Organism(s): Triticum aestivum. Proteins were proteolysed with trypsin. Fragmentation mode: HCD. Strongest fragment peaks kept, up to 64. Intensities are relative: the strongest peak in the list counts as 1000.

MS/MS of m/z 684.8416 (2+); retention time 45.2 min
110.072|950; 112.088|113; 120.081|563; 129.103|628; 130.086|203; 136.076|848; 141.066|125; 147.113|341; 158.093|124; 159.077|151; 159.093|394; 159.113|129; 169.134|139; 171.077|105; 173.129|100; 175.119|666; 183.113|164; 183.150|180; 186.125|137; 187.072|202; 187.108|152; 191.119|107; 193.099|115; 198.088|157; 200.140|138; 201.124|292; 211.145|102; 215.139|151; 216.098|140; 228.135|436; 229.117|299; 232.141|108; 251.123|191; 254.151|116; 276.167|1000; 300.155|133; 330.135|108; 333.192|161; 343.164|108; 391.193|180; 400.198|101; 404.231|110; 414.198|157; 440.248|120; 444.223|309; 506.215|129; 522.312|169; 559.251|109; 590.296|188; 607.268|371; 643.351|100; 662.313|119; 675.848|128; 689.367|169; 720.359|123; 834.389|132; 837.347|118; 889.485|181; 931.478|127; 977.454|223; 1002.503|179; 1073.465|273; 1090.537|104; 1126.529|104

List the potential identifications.
QSTYSLVADAWK
Probability: 0.99
Alternative assignments: none

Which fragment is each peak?
y1-H2O at 129.103 | y1-NH3 at 130.086 | Imm-Y at 136.076 | y1 at 147.113 | Imm-W at 159.093 | b2-H2O at 198.088 | b2 at 216.098 | y2 at 333.192 | y3 at 404.231 | y5 at 590.296 | b6-H2O at 662.313 | parent-H2O²⁺ at 675.848 | y6 at 689.367 | y8 at 889.485

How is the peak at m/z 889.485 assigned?
m/z: 889.485 | Ion: y8 | Description: the last 8 residues (SLVADAWK), charge 1+

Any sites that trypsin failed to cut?
Count: 0.

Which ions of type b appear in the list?
b2.